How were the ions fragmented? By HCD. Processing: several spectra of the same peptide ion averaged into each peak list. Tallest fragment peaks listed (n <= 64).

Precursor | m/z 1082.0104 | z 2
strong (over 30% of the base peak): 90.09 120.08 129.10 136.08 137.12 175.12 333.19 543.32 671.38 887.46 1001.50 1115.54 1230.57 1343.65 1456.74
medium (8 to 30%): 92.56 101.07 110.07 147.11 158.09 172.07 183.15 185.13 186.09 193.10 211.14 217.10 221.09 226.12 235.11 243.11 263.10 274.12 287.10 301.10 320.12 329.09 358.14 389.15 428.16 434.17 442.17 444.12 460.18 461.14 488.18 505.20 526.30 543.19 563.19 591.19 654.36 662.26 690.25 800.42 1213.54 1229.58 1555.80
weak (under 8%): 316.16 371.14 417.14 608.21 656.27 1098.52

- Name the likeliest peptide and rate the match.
  1) FDGNACVLLN(deam)NNSEQPIGTR (very high, 98%)

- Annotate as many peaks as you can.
  101.07 is immonium Q | 120.08 is immonium F | 158.09 is y1-NH3 | 172.07 is int GN | 175.12 is y1 | 183.15 is int PI-CO | 186.09 is int NA | 211.14 is int PI | 226.12 is int QP | 235.11 is a2 | 243.11 is int GNA | 263.10 is b2 | 274.12 is int ACV | 287.10 is int DGN | 316.16 is y3-NH3 | 320.12 is b3 | 333.19 is y3 | 358.14 is int DGNA | 417.14 is b4-NH3 | 434.17 is b4 | 488.18 is b5-NH3 | 505.20 is b5 | 526.30 is y5-NH3 | 543.32 is y5 | 591.19 is b6-NH3 | 608.21 is b6 | 654.36 is y6-NH3 | 671.38 is y6 | 690.25 is b7-NH3 | 800.42 is y7 | 887.46 is y8 | 1001.50 is y9 | 1098.52 is y10-NH3 | 1115.54 is y10 | 1213.54 is y11-NH3 | 1230.57 is y11 | 1343.65 is y12 | 1456.74 is y13 | 1555.80 is y14

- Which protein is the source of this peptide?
  Large ribosomal subunit protein uL14 (rplN, P0ADY3), residues 79 to 98.

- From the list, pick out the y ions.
  y1, y3, y5, y6, y7, y8, y9, y10, y11, y12, y13 and y14.

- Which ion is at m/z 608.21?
  The ion observed at m/z 608.21 is b6. It represents the first 6 residues (FDGNAC), charge 1+.

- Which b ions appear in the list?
  b2, b3, b4, b5 and b6.